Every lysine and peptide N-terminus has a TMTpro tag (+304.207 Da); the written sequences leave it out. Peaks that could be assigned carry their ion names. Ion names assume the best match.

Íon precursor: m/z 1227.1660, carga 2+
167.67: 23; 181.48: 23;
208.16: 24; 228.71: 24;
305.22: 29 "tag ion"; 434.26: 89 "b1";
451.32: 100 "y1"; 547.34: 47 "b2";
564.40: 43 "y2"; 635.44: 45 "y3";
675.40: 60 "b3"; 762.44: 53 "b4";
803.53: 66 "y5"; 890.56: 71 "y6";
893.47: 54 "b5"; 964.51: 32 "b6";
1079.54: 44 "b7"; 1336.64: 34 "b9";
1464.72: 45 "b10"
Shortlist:
1. ELQSMADQEQVSPAAIK (almost certain, 99%)
Elemental formula: C93[13C]14H179N23[15N]4O35S | Bonds covered: 14 of 16

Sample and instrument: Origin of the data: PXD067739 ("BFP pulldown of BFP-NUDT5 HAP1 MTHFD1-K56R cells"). The sample was sourced from Homo sapiens. The study looks for proteins that interact with NUDT5 by pulling down BFP-tagged NUDT5 from HAP1 cells carrying the MTHFD1 K56R mutation. Cells were grown in full IMDM, IMDM with dialysed FBS, or dialysed medium with adenosine; a catalytically inactive NUDT5 E112Q variant was also tested, and NUDT5 knockout cells served as control. Samples were in duplicate and multiplexed with TMT. Sample details: strain: HAP1; material: cells; genotype: MTHFD1 K56R; extract: BFP pulldown. The digest was prepared with trypsin. MS instrument: Orbitrap Fusion Lumos | fragmentation: HCD.